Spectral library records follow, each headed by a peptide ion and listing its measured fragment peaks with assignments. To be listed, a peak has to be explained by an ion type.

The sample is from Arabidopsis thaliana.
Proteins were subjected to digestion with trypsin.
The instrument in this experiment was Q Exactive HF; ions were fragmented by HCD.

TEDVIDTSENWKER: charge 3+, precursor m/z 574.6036
  102.056 109 [imm E]
  175.119 274 [y1+]
  187.108 612 [internal-DV-CO]
  201.125 109 [internal-ID-CO]
  203.103 999 [a2+]
  215.103 416 [internal-DV]
  217.082 72 [internal-DT]
  229.119 85 [internal-ID]
  231.098 689 [b2+]
  304.162 78 [y2+]
  328.115 105 [b3-H2O+]
  328.187 76 [internal-DVI]
  346.123 625 [b3+]
  417.197 105 [a4+]
  432.256 122 [y3+]
  445.195 59 [b4+]
  525.257 225 [y8++]
  582.769 416 [y9++]
  630.302 56 [y10-H2O++]
  639.309 324 [y10++]
  732.376 261 [y5+]
  746.360 260 [y12++]
  861.411 105 [y6+]
  948.454 302 [y7+]
  1049.494 238 [y8+]
  1147.511 58 [y9-NH3+]
  1164.525 539 [y9+]
  1277.602 79 [y10+]
Match probability: 99%

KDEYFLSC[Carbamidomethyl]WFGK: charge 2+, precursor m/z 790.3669
  101.108 107 [a1+]
  120.081 312 [imm F]
  129.102 999 [y1-H2O+]
  130.087 144 [y1-NH3+]
  133.043 78 [imm C(cam)]
  136.076 157 [imm Y]
  147.113 305 [y1+]
  159.092 233 [imm W]
  186.123 159 [y2-H2O+]
  201.123 78 [internal-LS]
  204.134 729 [y2+]
  226.118 212 [b2-H2O+]
  227.102 120 [b2-NH3+]
  244.130 334 [b2+]
  245.078 51 [internal-DE]
  351.203 499 [y3+]
  355.161 159 [b3-H2O+]
  356.145 92 [b3-NH3+]
  373.171 190 [b3+]
  408.137 96 [internal-DEY]
  434.150 59 [internal-SC[Carbamidomethyl]W]
  508.239 101 [a4+]
  518.223 57 [b4-H2O+]
  536.234 168 [b4+]
  537.284 201 [y4+]
  555.212 48 [internal-DEYF]
  655.306 90 [a5+]
  683.303 158 [b5+]
  697.313 220 [y5+]
  781.366 119 [p-H2O++]
  781.854 201 [p-NH3++]
  784.345 561 [y6+]
  796.386 195 [b6+]
  855.427 62 [a7+]
  865.412 50 [b7-H2O+]
  883.417 66 [b7+]
  897.430 417 [y7+]
  1043.451 128 [b8+]
  1044.495 476 [y8+]
  1207.561 231 [y9+]
  1229.536 124 [b9+]
  1336.602 217 [y10+]
  1376.601 108 [b10+]
  1451.630 324 [y11+]
Match probability: 99%

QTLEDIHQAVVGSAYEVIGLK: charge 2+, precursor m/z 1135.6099
  147.113 37 [y1+]
  260.198 31 [y2+]
  317.217 238 [y3+]
  430.301 197 [y4+]
  529.370 47 [y5+]
  569.259 42 [b5-H2O+]
  570.238 33 [b5-NH3+]
  587.270 57 [b5+]
  820.369 44 [b7-NH3+]
  837.409 119 [b7+]
  871.424 34 [b16++]
  948.439 53 [b8-NH3+]
  965.456 50 [b8+]
  1019.471 113 [b9-NH3+]
  1036.556 264 [y10+]
  1118.560 145 [b10-NH3+]
  1126.616 294 [p-H2O++]
  1127.092 999 [p-NH3++]
  1217.609 50 [b11-NH3+]
  1234.660 246 [b11+]
  1305.747 205 [y13+]
  1433.796 149 [y14+]
  1570.869 150 [y15+]
  1840.903 40 [b17+]
Match probability: 99%